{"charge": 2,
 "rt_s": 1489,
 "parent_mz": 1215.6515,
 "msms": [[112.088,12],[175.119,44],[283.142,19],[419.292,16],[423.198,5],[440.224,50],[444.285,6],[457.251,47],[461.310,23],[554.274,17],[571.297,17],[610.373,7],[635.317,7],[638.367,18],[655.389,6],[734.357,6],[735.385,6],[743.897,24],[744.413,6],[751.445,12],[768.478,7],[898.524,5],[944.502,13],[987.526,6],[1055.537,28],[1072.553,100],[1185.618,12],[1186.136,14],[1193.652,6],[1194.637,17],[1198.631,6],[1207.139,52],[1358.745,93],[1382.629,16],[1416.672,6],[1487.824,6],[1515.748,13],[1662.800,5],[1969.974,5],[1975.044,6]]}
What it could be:
  [iTRAQ8plex]-RGHIFVQTDQPIYNPGQR [99%]
PTMs: an iTRAQ 8-plex tag on the N-terminus
Elemental formula: C101[13C]7H168N33[15N]O30
Precursor error: +0.6 ppm
Intensity explained: 83%
Backbone bonds with an ion: 11 of 17
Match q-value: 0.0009
Observed mass: 2429.288 Da
Order not fixed by the main ion series: G2-H3, Q7-D9, P11-I12, P15-Q17
Explained peaks:
175.119: y1 +R
457.251: y4 +PGQ
571.297: y5 +N
734.357: y6 +Y
944.502: y8 +PI
1072.553: y9 +Q
1416.672: y12 +QTD
1515.748: y13 +V
1662.800: y14 +F
1969.974: y17 +GHI
461.310: b1 +[iTRAQ8plex]-R
655.389: b3 +GH
768.478: b4 +I
1358.745: b9
743.897: b10(2+) +Q
987.526: b14(2+)
440.224: y4-NH3
554.274: y5-NH3
1055.537: y9-NH3
638.367: b3-NH3
751.445: b4-NH3
898.524: b5-NH3
735.385: b10-NH3(2+)
1207.139: p-NH3(2+)
283.142: PGQ internal
112.088: immonium R-NH3

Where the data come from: Sample details: organism: Mus musculus; strain: C57BL/6; material: circulating small extracellular vesicles from blood; extract: ultracentrifugation-purified small extracellular vesicles, tryptic peptides; diet: control diet and high fat diet samples mixed (iTRAQ). Protease for the digest: trypsin. The instrument used was Q Exactive.